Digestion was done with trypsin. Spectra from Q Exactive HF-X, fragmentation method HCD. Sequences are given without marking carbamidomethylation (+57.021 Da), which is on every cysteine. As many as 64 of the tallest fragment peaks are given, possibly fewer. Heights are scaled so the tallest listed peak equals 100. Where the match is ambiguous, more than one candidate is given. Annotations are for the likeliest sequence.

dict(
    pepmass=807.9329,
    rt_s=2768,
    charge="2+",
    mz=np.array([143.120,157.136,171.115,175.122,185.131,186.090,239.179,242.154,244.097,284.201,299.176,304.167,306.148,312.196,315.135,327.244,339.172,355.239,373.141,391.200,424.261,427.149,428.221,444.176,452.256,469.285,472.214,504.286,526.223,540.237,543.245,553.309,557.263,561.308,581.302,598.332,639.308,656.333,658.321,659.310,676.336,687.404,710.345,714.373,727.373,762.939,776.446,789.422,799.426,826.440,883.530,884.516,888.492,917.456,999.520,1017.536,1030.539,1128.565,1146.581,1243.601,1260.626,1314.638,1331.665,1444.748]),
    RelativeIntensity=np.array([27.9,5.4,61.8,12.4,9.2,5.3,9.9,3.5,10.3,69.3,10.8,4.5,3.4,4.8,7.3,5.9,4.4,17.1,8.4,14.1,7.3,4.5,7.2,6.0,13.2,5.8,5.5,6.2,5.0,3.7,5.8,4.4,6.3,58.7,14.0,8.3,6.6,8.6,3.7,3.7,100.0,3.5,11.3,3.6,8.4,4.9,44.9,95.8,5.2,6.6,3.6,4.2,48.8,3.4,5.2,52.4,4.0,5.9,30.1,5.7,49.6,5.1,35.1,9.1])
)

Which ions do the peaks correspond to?
175.122 [y1], 304.167 [y2], 391.200 [y3], 504.286 [y4], 561.308 [y5], 676.336 [y6], 789.422 [y7], 888.492 [y8], 1017.536 [y9], 1146.581 [y10], 1260.626 [y11], 1331.665 [y12], 1444.748 [y13], 171.115 [b2], 284.201 [b3], 355.239 [b4], 469.285 [b5], 598.332 [b6], 727.373 [b7], 826.440 [b8], 658.321 [y6-18], 659.310 [y6-17], 999.520 [y9-18], 1128.565 [y10-18], 1243.601 [y11-17], 1314.638 [y12-17], 452.256 [b5-17], 581.302 [b6-17], 710.345 [b7-17], 143.120 [a2], 327.244 [a4], 799.426 [parent-17^2], 157.136 [internal LA-28], 185.131 [internal LA], 186.090 [internal AN], 244.097 [internal NE], 299.176 [internal LAN], 315.135 [internal ANE], 373.141 [internal NEE], 428.221 [internal LANE], 444.176 [internal ANEE], 472.214 [internal NEEV]

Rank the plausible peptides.
AVLANEEVIN[Deamidated]GLSER
Confidence: firm
Not ruled out: none close

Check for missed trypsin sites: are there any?
None were missed.